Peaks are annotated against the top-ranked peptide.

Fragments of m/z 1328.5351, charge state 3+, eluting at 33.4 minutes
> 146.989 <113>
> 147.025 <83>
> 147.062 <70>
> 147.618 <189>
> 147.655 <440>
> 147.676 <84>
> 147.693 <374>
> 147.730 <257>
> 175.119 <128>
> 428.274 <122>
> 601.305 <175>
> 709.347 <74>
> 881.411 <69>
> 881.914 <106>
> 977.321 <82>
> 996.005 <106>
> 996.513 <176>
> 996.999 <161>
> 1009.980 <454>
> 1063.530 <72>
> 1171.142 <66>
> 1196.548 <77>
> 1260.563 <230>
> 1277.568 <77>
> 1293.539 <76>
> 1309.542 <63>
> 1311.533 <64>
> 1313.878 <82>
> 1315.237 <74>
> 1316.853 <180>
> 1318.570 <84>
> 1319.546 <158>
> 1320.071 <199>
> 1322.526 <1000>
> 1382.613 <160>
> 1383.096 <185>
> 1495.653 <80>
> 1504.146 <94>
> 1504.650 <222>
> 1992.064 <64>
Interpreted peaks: 175.12 = y1, 428.27 = y3, 601.31 = y10++, 709.35 = y12++, 881.41 = y15++, 1009.98 = y17++, 1260.56 = y21++, 1382.61 = y23++, 1504.15 = y25++, 977.32 = b8, 1322.53 = precursor-H2O+++, 881.91 = y15++ iso1, 1504.65 = y25++ iso1
Peptide candidates:
1) ESEEEEEDQDEDEEQDKESQESEGSESQREPRR, probability 90%
Mods: none | Elemental formula: C152H235N47O79 | Error: +0.5 ppm | Matched intensity: 44% | Cleavages seen: 9 of 32 | Residues the ladder does not order: E1-D8, Q9-D10, E11-D12, E13-D16, K17-E18, S19-E21, S22-E23, G24-E30, P31-R32

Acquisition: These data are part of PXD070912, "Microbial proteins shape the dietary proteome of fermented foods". Recorded for this sample: material: tempeh; extract: SDS lysate, S-Trap tryptic peptides. Cleavage enzyme: trypsin. Setup: Orbitrap Exploris 480, HCD.